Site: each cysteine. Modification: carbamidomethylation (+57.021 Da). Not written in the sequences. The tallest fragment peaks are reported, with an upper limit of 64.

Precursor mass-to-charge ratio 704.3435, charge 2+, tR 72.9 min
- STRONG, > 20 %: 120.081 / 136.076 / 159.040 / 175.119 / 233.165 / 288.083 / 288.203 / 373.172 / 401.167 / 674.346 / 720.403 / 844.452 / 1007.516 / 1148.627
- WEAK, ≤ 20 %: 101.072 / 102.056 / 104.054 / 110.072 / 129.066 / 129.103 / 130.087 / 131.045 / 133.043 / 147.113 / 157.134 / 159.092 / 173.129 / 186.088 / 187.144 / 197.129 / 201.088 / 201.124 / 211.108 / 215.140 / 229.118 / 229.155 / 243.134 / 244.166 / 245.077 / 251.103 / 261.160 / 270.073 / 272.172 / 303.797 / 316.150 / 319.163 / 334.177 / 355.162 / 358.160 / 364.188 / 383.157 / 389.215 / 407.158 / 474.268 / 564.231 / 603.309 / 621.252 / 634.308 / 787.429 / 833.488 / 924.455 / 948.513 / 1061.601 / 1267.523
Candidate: [Carbamyl]-DEIYGIAEADLR
Confidence: fairly confident, 85%
Formula: C60H94N16O23
Precursor error: +3.3 ppm
Matched intensity: 63%
From protein: Failed axon connections homolog (LOC116292858, A0A6P8HM51)
Neutral mass: 1406.672 Da
Ions assigned:
- 175.119: y1
- 288.203: y2
- 474.268: y4
- 603.309: y5
- 674.346: y6
- 787.429: y7
- 844.452: y8
- 1007.516: y9
- 159.040: b1
- 288.083: b2
- 401.167: b3
- 564.231: b4
- 621.252: b5
- 270.073: b2-18
- 383.157: b3-18
- 131.045: a1
- 373.172: a3
- 201.088: int. AE
- 201.124: int. DL-28
- 215.140: int. EI-28
- 229.118: int. DL
- 243.134: int. EI
- 334.177: int. IYG
- 102.056: imm. E
- 136.076: imm. Y

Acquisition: The sample was sourced from Actinia fragacea. Conditions of this sample: extract: SDT buffer protein extract, trypsin digest. Peptides were produced with trypsin as the protease. The instrument in this experiment was Q Exactive HF; ions were fragmented by HCD.